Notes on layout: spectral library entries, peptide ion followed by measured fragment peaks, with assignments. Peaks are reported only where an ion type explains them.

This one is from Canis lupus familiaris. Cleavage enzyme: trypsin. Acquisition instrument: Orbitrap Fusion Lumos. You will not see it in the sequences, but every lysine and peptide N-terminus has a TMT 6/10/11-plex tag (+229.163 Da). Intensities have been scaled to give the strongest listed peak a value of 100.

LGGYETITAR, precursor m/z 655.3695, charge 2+
158.092 8 y1-NH3
173.091 5 internal TA
175.118 49 y1
229.129 8 y2-NH3
230.169 100 intact tag
315.258 20 a1
343.253 15 b1
561.334 9 y5
620.358 15 b4
646.360 15 prec-H2O(2+)
749.398 39 b5
832.440 13 b6-H2O
850.445 36 b6
910.462 9 y8
963.526 11 b7
967.480 34 y9
1064.574 11 b8
1135.610 8 b9
Posterior probability: 99%

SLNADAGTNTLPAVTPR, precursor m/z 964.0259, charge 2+
230.170 79 intact tag
255.146 31 y2-NH3
272.172 29 y2
289.207 19 a1
317.202 44 b1
369.212 17 internal PAVT
402.291 22 a2
430.286 17 b2
544.329 37 b3
640.376 39 y6
730.394 98 b5
753.460 21 y7
801.434 21 b6
858.450 25 b7
955.514 39 prec-NH3(2+)
959.497 18 b8
968.547 16 y9
1073.552 18 b9
1126.618 24 y11
1156.577 23 b10-H2O
1174.589 24 b10
1197.656 100 y12
1287.685 20 b11
1312.679 20 y13
1383.727 18 y14
1497.762 23 y15
Posterior probability: 99%

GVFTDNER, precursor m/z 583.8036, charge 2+
175.119 77 y1
230.170 80 intact tag
244.092 10 internal NE
287.192 20 b1
358.265 27 a2
386.260 47 b2
401.178 17 y3-NH3
418.204 100 y3
505.335 11 a3
533.328 47 b3
574.798 9 prec-H2O(2+)
634.377 24 b4
749.403 91 b5
781.346 20 y6
863.449 27 b6
880.412 14 y7
992.479 12 b7
Posterior probability: 99%